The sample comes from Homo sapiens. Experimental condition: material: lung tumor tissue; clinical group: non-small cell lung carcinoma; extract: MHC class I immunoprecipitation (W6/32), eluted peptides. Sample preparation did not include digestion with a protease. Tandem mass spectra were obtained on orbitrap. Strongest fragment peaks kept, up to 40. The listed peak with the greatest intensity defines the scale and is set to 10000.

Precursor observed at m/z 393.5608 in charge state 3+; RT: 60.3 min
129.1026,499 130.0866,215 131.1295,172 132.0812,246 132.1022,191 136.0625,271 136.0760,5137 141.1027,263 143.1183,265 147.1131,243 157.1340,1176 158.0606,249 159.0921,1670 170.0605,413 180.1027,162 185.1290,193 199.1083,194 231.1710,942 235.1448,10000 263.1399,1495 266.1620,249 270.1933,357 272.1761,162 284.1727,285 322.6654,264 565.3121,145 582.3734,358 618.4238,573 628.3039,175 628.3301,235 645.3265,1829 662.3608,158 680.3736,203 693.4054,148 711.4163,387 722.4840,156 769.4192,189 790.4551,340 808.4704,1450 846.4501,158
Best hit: ALWPEGKLHK
Probability: 99%
Modifications: none
Chemical formula: C56H87N15O13
Calculated monoisotopic mass: 1177.6608 Da
Precursor error: -0.2 ppm
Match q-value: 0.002
Protein: Cytoplasmic dynein 2 intermediate chain 1 (DYNC2I1, Q8WVS4)
Species: Homo sapiens
Measured neutral mass: 1177.661 Da
Peaks accounted for:
129.1026,499 [y1-H2O] 130.0866,215 [y1-NH3] 131.1295,172 [unassigned] 132.0812,246 [unassigned] 132.1022,191 [unassigned] 136.0625,271 [unassigned] 136.0760,5137 [unassigned] 141.1027,263 [unassigned] 143.1183,265 [unassigned] 147.1131,243 [y1] 157.1340,1176 [a2] 158.0606,249 [unassigned] 159.0921,1670 [Imm-W] 170.0605,413 [unassigned] 180.1027,162 [unassigned] 185.1290,193 [b2] 199.1083,194 [unassigned] 231.1710,942 [unassigned] 235.1448,10000 [unassigned] 263.1399,1495 [unassigned] 266.1620,249 [y2-H2O] 270.1933,357 [unassigned] 272.1761,162 [unassigned] 284.1727,285 [y2] 322.6654,264 [unassigned] 565.3121,145 [unassigned] 582.3734,358 [y5] 618.4238,573 [unassigned] 628.3039,175 [unassigned] 628.3301,235 [unassigned] 645.3265,1829 [unassigned] 662.3608,158 [internal-PEGKLH] 680.3736,203 [unassigned] 693.4054,148 [y6-H2O] 711.4163,387 [y6] 722.4840,156 [unassigned] 769.4192,189 [unassigned] 790.4551,340 [y7-H2O] 808.4704,1450 [y7] 846.4501,158 [unassigned]